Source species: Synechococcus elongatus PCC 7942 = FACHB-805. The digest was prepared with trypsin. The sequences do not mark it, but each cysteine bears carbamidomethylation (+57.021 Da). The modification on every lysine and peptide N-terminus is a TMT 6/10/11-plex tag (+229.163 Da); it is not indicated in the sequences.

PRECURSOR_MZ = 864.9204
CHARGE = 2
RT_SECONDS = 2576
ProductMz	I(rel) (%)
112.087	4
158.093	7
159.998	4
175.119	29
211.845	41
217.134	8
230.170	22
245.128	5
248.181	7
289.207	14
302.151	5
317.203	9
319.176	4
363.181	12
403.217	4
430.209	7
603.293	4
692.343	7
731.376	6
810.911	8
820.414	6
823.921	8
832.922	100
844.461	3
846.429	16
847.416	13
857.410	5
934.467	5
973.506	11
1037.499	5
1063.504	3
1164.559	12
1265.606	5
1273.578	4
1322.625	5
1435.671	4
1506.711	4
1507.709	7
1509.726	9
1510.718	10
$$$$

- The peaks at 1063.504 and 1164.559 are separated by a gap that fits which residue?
  The spacing of 101.055 matches threonine (T), whose residue mass is 101.048.

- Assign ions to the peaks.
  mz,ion
112.09,R-NH3 immonium
158.09,y1-NH3
175.12,y1
230.17,whole tag
289.21,a1
317.20,b1
363.18,y3
692.34,y6
731.38,b5-CH4SO
832.92,precursor-CH4SO^2
844.46,b6-CH4SO
934.47,y8
973.51,b7-CH4SO
1037.50,b7
1063.50,y9
1164.56,y10
1265.61,y11

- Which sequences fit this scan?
  SM(ox)TTELEVTEGMR
Posterior probability: 99%

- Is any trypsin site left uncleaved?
  No site was missed.